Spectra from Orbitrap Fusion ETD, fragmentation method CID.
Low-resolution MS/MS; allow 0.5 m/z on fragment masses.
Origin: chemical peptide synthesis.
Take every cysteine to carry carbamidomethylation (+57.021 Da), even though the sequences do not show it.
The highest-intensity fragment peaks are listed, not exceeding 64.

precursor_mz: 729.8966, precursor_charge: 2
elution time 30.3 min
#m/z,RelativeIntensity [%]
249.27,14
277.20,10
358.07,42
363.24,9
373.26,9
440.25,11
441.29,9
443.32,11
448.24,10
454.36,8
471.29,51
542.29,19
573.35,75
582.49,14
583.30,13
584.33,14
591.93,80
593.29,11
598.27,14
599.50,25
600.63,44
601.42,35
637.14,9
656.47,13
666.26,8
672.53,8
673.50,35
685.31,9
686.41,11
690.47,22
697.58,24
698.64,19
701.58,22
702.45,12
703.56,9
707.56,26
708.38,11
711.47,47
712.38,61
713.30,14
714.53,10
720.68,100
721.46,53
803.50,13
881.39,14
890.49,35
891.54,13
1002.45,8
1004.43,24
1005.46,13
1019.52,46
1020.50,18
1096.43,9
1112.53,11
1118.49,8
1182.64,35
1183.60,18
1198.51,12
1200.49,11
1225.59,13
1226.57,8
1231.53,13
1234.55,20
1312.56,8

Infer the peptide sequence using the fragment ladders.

For precursor m/z 729.8966 and charge 2+: neutral mass 1457.779 Da.

y series, C-terminal residue first, counted from water plus a proton (19.018):
y 448.24: +429.22 = a gap that this step does not resolve
y 690.47: +242.23 = a gap that could be E + L/I, or K/Q + N
y 803.50: +113.03 = L/I
y 890.49: +86.99 = S
y 1019.52: +129.03 = E
y 1182.64: +163.12 = Y
The gap from the last y ion to the whole peptide (MH+) is 276.15, which corresponds to a gap that could be E + F, or E + M(+15.99), or L/I + Y

b ions: N-terminus first, starting mass one proton (1.007):
b2 277.20: +276.19 = a gap that could be E + F, or E + M(+15.99), or L/I + Y
b3 440.25: +163.05 = Y
b5 656.47: +216.22 = a gap that could be D + T, or E + S
b 1112.53: +456.06 = a gap that this step does not resolve
b 1225.59: +113.06 = L/I
b 1312.56: +86.97 = S
MH+ less water exceeds the last b ion by 128.22, corresponding to K/Q

Joining the ladders at b 1112.53 and y 448.24: 100.98 = T

These steps get as far as [276.19 Da]YESL[242.23 Da]TLS(K/Q), leaving the gaps open. L stands for leucine or isoleucine, which have the same mass.

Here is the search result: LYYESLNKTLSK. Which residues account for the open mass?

LY weighs 276.147, for the gap of 276.19.
NK weighs 242.138, for the gap of 242.23.
Calculated mass 1457.777 Da; observed 1457.779 Da.

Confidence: 99%
Fragment ions: a2 (249.27); b2 (277.20); b3 (440.25); y4 (448.24); y10²⁺ (591.93); b5 (656.47); y11²⁺ (673.50); y6 (690.47); prec-H2O²⁺ (720.68); y7 (803.50); y8 (890.49); y8 13C (891.54); y9-NH3 (1002.45); y9 (1019.52); y9 13C (1020.50); b9 (1112.53); y10 (1182.64); y10 13C (1183.60); b10 (1225.59); b10 13C (1226.57); b11 (1312.56)